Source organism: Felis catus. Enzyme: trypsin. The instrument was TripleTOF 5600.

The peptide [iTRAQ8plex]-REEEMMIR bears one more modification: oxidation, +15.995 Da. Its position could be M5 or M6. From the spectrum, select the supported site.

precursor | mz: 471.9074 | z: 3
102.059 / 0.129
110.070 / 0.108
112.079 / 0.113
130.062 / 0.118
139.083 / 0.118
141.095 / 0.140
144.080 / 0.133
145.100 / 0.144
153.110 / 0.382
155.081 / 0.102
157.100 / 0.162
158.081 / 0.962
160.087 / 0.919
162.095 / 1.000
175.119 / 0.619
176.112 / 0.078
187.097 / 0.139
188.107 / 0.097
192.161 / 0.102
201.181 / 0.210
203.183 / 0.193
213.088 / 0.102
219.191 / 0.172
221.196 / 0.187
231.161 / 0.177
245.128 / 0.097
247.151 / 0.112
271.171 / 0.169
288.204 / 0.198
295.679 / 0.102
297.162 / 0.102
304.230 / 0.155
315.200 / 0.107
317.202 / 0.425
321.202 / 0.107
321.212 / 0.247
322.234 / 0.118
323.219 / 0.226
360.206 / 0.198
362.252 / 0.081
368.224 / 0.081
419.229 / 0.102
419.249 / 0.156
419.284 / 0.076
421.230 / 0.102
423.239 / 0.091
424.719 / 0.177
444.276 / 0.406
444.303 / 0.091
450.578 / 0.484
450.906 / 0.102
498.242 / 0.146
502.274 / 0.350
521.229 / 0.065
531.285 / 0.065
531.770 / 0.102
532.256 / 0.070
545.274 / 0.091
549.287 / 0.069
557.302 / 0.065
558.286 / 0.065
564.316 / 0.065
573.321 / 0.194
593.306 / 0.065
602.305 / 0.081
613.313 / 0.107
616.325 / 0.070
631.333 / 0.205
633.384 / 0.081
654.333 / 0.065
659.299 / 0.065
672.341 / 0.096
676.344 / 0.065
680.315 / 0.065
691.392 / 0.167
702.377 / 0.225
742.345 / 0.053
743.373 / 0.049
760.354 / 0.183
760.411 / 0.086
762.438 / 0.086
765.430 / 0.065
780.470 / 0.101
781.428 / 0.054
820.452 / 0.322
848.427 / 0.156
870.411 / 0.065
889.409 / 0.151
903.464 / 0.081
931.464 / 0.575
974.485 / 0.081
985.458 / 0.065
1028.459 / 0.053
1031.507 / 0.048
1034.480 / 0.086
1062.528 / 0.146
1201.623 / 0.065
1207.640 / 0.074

Modification at M5 explains y3 at 419.249 and b5++ at 498.242; modification at M6 does not. M5 is the site: [iTRAQ8plex]-REEEM[Oxidation]MIR.

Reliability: 98%
Ion assignments:
ion	m/z
y1	175.119
b1++	231.161
y2	288.204
b2++	295.679
b3++	360.206
y3	419.249
b4++	424.719
precursor-CH4SO+++	450.578
b5++	498.242
b2-NH3	573.321
a3	691.392
b3-NH3	702.377
a4	820.452
b4	848.427
y7-CH4SO	889.409